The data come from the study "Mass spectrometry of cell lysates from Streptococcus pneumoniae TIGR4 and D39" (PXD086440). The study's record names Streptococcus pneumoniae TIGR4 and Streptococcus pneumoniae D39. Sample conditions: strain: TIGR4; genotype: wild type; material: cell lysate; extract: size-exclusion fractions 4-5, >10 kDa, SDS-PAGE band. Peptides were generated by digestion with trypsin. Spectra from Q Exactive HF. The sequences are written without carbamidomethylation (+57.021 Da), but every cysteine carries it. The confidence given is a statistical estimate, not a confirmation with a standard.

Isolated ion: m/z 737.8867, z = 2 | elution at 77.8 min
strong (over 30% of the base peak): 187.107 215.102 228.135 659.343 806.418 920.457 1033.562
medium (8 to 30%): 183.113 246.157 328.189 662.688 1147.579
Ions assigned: 246.157 (y2 +AR) | 659.343 (y6) | 806.418 (y7 +F) | 920.457 (y8 +N) | 1033.562 (y9 +L) | 1147.579 (y10 +N) | 215.102 (b2 +DV) | 328.189 (b3 +L) | 187.107 (a2) | 228.135 (int. LN)
What it could be:
1) DVLNLNFGNLEAR, probability 0.75
2) DVLNINFGNLEAR, probability 0.20